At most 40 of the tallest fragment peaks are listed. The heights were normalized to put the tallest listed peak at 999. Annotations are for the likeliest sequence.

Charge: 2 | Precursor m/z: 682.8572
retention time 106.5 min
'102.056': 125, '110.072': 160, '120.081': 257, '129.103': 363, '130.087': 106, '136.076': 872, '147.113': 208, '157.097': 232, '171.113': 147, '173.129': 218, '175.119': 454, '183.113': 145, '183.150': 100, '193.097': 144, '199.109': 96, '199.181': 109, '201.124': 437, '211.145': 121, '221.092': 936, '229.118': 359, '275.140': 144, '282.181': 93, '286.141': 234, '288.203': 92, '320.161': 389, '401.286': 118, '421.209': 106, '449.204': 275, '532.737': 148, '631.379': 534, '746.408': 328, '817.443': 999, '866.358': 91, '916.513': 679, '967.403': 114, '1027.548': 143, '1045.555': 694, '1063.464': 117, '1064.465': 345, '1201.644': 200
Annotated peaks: 817.443 -> y7 | 221.092 -> b2 | 136.076 -> immonium Y | 1045.555 -> y9 | 916.513 -> y8 | 631.379 -> y5 | 175.119 -> y1 | 201.124 -> int(VE-28) | 320.161 -> b3 | 129.103 -> int(GV-28) | 229.118 -> int(VE) | 746.408 -> y6 | 449.204 -> b4 | 286.141 -> int(GVE) | 157.097 -> int(GV) | 1201.644 -> y11 | 171.113 -> int(VA) | 193.097 -> a2 | 1027.548 -> y9-18 | 102.056 -> immonium E | 401.286 -> y3 | 421.209 -> a4 | 288.203 -> y2
Suggested sequence: YGVEVADTEIIR, 99%
PTMs: none
Bonds covered: 10 of 11
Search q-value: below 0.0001
Neutral mass: 1363.700 Da
Order taken from the database: T8-E9

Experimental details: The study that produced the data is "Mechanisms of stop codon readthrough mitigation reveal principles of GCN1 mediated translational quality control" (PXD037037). Organisms in this study: Caenorhabditis elegans and Homo sapiens. The proteins had been digested by trypsin. Which instrument and fragmentation? Q Exactive HF and HCD.